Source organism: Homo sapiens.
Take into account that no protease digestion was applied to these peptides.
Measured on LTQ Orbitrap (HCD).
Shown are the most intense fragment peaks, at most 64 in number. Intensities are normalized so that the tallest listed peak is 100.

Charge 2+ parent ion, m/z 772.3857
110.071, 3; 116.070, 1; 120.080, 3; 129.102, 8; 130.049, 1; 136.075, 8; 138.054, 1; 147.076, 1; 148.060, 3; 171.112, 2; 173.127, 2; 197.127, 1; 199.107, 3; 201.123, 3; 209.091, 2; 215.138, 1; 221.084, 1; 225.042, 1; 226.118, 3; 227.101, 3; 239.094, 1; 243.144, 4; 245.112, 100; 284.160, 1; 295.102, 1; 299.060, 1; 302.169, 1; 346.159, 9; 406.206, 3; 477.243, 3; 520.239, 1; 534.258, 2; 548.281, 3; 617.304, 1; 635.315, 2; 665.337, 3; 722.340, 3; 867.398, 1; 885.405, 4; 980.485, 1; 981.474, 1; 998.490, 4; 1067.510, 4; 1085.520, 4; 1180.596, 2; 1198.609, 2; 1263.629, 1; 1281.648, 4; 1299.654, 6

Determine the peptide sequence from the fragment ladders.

The precursor ion at m/z 772.3857 carries charge 2+, so its neutral mass is 1542.757 Da.

The y ions, taken from the C-terminus, build up from water plus a proton (19.018):
y1 148.060: +129.042 = E
y2 245.112: +97.052 = P
y3 346.159: +101.047 = T
y ion 1067.510: +721.351 = an unread stretch
Subtracting the last y ion from MH+: 476.25 = an unread stretch

b ladder, read from the N-terminal end, beginning with a proton (1.007):
b2 243.144: +242.137 = a mass that would fit E + L/I, or K + N
b3 406.206: +163.062 = Y
b4 477.243: +71.037 = A
b5 548.281: +71.038 = A
b6 635.315: +87.034 = S
b7 722.340: +87.025 = S
b8 885.405: +163.065 = Y
b9 998.490: +113.085 = L/I
b10 1085.520: +87.030 = S
b11 1198.609: +113.089 = L/I
b12 1299.654: +101.045 = T
Last b ion to whole peptide (MH+, less water): 226.10 = a mass that would fit E + P

What the steps support is [242.137 Da]YAASSYLSLTPE; they leave the rest open. L = Leu or Ile.

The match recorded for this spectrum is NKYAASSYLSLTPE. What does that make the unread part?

Gap 242.137 -> NK (242.138)
Peptide mass: 1542.757 Da (calculated).

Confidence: 99%
Fragment ions: 148.060 y1, 245.112 y2, 346.159 y3, 1067.510 y10, 243.144 b2, 406.206 b3, 477.243 b4, 548.281 b5, 635.315 b6, 722.340 b7, 885.405 b8, 998.490 b9, 1085.520 b10, 1198.609 b11, 1299.654 b12, 130.049 y1-H2O, 227.101 y2-H2O, 226.118 b2-NH3, 617.304 b6-H2O, 867.398 b8-H2O, 980.485 b9-H2O, 534.258 b10-H2O++, 1180.596 b11-H2O, 1281.648 b12-H2O, 171.112 int(TP-CO), 173.127 int(LS-CO), 197.127 int(LT-H2O), 199.107 int(TP), 201.123 int(LS), 215.138 int(LT), 284.160 int(SLT-H2O), 302.169 int(SLT), 136.075 Y immonium